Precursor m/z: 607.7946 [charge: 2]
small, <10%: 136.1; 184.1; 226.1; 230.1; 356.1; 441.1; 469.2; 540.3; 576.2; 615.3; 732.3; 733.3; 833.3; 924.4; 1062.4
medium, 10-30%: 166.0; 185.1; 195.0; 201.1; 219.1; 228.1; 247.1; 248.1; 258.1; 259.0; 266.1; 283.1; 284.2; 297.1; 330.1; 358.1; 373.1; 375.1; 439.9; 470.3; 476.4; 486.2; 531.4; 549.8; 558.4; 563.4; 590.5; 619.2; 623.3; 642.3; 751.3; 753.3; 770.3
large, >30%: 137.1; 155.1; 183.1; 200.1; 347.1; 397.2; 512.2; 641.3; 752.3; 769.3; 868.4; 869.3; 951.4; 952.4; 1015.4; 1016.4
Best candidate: AQM[Oxidation]VQEDLEK[Label:13C(6)15N(2)], 0.99
Elemental formula: C43[13C]6H83N11[15N]2O20S
Precursor error: +0.5 ppm
Matched intensity: 52%
Cleavages seen: 8 of 9
Organism: Homo sapiens
Residues whose order the peaks leave open: A1-Q2
What each peak is: 137.1 (y1-H2O); 155.1 (y1); 183.1 (b2-NH3); 200.1 (b2); 266.1 (y2-H2O); 284.2 (y2); 330.1 (b3-NH3); 347.1 (b3); 397.2 (y3); 512.2 (y4); 623.3 (y5-H2O); 641.3 (y5); 642.3 (y5 13C); 769.3 (y6); 770.3 (y6 13C); 868.4 (y7); 869.3 (y7 13C); 1015.4 (y8); 1016.4 (y8 13C)

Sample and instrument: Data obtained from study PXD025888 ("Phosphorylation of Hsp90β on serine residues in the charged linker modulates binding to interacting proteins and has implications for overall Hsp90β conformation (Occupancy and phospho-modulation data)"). The sample under study is from Homo sapiens. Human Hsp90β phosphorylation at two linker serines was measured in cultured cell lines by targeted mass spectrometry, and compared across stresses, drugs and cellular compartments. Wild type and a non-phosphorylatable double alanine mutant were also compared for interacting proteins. Measurements were performed with Orbitrap Fusion as the instrument. Fragment tolerance: 0.5 m/z.